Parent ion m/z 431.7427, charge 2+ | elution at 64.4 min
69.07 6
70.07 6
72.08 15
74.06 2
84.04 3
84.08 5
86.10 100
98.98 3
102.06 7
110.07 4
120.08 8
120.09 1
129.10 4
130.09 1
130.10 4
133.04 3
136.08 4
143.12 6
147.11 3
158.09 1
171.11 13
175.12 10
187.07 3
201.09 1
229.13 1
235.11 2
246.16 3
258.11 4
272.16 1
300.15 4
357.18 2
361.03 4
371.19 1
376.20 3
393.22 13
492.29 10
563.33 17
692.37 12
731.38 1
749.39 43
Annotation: 175.12 = y1 | 246.16 = y2 | 393.22 = y3 | 492.29 = y4 | 563.33 = y5 | 692.37 = y6 | 749.39 = y7 | 171.11 = b2 | 300.15 = b3 | 371.19 = b4 | 158.09 = y1-NH3 | 229.13 = y2-NH3 | 376.20 = y3-NH3 | 731.38 = y7-H2O | 143.12 = a2 | 272.16 = a3 | 187.07 = int GE | 201.09 = int EA | 258.11 = int GEA | 357.18 = int GEAV | 72.08 = immonium V | 84.04 = immonium E-H2O | 86.10 = immonium L/I | 102.06 = immonium E | 120.08 = immonium F
Likeliest peptide: IGEAVFAR 99%
Formula: C39H63N11O11
Calculated monoisotopic mass: 861.4709 Da
Intensity explained: 84%
Precursor neutral mass: 861.471 Da
Peptide ends: one end was not made by the enzyme
Stretches of unproven order: none

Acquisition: Enzyme: trypsin. The mass spectrometer used for acquisition was Q Exactive Plus.